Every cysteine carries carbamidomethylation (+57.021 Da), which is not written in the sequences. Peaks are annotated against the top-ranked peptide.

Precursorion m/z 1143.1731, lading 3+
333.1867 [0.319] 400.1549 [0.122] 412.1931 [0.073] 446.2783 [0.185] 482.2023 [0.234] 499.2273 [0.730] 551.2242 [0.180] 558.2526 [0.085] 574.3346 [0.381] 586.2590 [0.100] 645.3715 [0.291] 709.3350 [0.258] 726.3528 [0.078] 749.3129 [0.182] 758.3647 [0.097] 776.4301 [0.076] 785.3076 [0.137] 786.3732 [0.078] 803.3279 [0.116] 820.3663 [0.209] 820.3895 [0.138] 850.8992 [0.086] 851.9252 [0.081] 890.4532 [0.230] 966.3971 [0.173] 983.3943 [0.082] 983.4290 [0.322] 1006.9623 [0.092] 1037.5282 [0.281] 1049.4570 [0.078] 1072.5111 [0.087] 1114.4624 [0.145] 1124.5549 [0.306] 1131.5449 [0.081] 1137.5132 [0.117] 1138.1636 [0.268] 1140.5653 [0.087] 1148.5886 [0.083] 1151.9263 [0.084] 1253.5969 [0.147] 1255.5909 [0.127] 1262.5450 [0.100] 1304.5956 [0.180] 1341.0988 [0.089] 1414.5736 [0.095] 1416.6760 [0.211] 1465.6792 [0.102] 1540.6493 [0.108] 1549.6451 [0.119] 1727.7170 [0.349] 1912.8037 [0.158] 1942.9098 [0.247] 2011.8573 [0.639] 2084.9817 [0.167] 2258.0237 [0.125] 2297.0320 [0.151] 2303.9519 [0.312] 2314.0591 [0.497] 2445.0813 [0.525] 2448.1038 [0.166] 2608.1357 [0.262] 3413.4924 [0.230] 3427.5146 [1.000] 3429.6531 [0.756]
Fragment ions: y2 +WK at 333.1867; y3 +L at 446.2783; y4 +Q at 574.3346; y5 +A at 645.3715; y7 +NM at 890.4532; y8 +F at 1037.5282; y9 +S at 1124.5549; y10 +E at 1253.5969; y11 +Y at 1416.6760; y12²⁺ +V at 758.3647; y14²⁺ +GQ at 850.8992; y16 +NQ at 1942.9098; y18 +AA at 2084.9817; y21 +GDG at 2314.0591; y22 +M at 2445.0813; y23 +Y at 2608.1357; y23²⁺ at 1304.5956; b4 at 400.1549; b5 +V at 499.2273; b6 +S at 586.2590; b7 +Y at 749.3129; b8 +A at 820.3663; b9 +Y at 983.4290; b10 +M at 1114.4624; b14 at 1414.5736; b17 +ANQ at 1727.7170; b19 +GQ at 1912.8037; b20 +V at 2011.8573; b22 +YE at 2303.9519; y21-NH3 at 2297.0320; b5-NH3 at 482.2023; b8-NH3 at 803.3279; b9-NH3 at 966.3971; precursor-NH3³⁺ at 1137.5132; precursor at 3427.5146
Top hit: NNGNVSYAYMGDGAANQGQVYESFNMAQLWK
Confidence: very high, 99%
PTMs: none
Cleavages seen: 21 of 30
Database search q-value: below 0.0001
Source protein: Pyruvate dehydrogenase E1 component subunit alpha (pdhA, A0A0H3C8U6)
Position in protein: 154-184
Taxon: Caulobacter vibrioides
Order taken from the database: N1-N4, G11-G13, N16-Q17, G18-Q19, N25-M26, W30-K31

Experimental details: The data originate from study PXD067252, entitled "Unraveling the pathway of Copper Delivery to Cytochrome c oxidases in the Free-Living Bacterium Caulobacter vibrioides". In terms of species, the sample is from Caulobacter vibrioides NA1000. Recorded for this sample: strain: NA1000; material: whole cells. Protease: trypsin. Spectrometer: timsTOF Pro.